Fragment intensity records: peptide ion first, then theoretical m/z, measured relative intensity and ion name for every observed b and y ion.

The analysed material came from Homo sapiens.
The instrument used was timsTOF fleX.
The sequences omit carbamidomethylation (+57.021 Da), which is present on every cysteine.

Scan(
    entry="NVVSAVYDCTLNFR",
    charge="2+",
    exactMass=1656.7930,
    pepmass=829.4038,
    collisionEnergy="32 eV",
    mz=[570.325,810.393,1088.483,925.420,733.388,1345.620,471.256],
    intensity=[100,100,100,97,88,48,17],
    assignment=["b6","y6","y8","y7","b7","y11","b5"]
)

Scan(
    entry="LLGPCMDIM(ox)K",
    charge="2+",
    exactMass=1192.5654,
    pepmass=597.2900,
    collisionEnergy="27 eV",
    mz=[967.405,900.432,522.259,672.321,284.197,813.330,910.383],
    intensity=[100,98,81,76,40,39,18],
    assignment=["y8","b8","y4","b6","b3","y6","y7"]
)

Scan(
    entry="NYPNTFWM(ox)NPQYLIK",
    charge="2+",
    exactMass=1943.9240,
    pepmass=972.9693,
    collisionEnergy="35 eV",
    mz=[1685.742,1208.613,923.405,761.456,1184.483,737.325,590.257,875.499,1667.825],
    intensity=[100,92,84,77,65,58,45,12,12],
    assignment=["b13","y9","b7","y6","b9","b6","b5","y7","y13"]
)

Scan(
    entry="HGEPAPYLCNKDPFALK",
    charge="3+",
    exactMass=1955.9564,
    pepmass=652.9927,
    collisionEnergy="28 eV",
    mz=[603.321,849.391,690.382,752.336,1205.635,492.220,260.197,865.420,691.812,575.355,324.130,881.945,813.872,817.424,910.456,589.273,1368.698],
    intensity=[100,91,85,76,69,68,66,64,54,50,44,41,41,38,28,23,7],
    assignment=["y10++","b15++","y6","b7","y10","b5","y2","b8","b12++","y5","b3","y15++","b14++","y14++","y16++","b6","y11"]
)

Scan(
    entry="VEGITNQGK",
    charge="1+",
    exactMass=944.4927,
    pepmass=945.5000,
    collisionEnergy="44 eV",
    mz=[799.394,446.236,717.389,742.373,332.193,547.283,286.140,846.432],
    intensity=[100,86,78,77,55,49,27,14],
    assignment=["b8","y4","y7","b7","y3","y5","b3","y8"]
)

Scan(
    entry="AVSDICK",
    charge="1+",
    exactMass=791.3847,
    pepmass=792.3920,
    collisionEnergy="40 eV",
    mz=[622.286,307.143,420.228,373.172,646.286,486.256],
    intensity=[100,65,50,46,36,8],
    assignment=["y5","y2","y3","b4","b6","b5"]
)

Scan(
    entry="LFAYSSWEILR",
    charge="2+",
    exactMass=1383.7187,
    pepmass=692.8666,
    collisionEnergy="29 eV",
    mz=[890.473,803.441,1124.573,495.260,261.160,401.287,716.409,332.197,669.324,1053.536],
    intensity=[100,86,77,72,62,56,54,37,35,17],
    assignment=["y7","y6","y9","b4","b2","y3","y5","b3","b6","y8"]
)

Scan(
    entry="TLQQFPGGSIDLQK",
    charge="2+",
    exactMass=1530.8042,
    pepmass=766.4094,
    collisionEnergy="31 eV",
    mz=[914.494,343.198,503.282,829.420,471.256,1061.563,618.325,1189.621,817.441,703.398,1317.680],
    intensity=[100,94,78,74,72,70,63,61,46,45,28],
    assignment=["y9","b3","y4","b8","b4","y10","b5","y11","y8","y6","y12"]
)

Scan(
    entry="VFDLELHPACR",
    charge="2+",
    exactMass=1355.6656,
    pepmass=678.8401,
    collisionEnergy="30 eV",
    mz=[503.239,335.150,995.509,362.171,854.441,753.382,640.298,882.425,604.298,1110.536],
    intensity=[100,80,73,61,57,47,44,36,34,9],
    assignment=["y4","y2","y8","b3","b7","y6","y5","y7","b5","y9"]
)

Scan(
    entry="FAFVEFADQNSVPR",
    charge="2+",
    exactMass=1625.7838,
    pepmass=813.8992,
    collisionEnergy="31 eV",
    mz=[815.401,594.292,366.181,458.272,812.398,1055.483,1033.506,272.172,886.438,1169.526,700.374,371.240,741.361,1261.617,1162.549,572.315,465.250,1256.558,927.425,1355.627],
    intensity=[100,98,91,82,66,55,50,49,41,41,39,34,31,27,23,21,21,16,14,14],
    assignment=["y7","b5","b3","y4","b7","b9","y9","y2","y8","b10","y6","y3","b6","y11","y10","y5","b4","b11","b8","b12"]
)

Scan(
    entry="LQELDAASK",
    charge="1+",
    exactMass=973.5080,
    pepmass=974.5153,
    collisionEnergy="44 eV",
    mz=[670.341,376.219,491.246,861.431,828.410,371.193,604.330,599.304,733.373,741.378],
    intensity=[100,97,73,55,53,43,41,37,33,18],
    assignment=["b6","y4","y5","y8","b8","b3","y6","b5","y7","b7"]
)

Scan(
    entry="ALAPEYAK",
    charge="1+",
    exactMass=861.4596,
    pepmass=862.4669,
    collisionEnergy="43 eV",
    mz=[607.309,482.261,645.324,791.430,381.213,678.346,353.218,716.361],
    intensity=[100,27,26,24,20,18,18,3],
    assignment=["y5","b5","b6","y7","y3","y6","b4","b7"]
)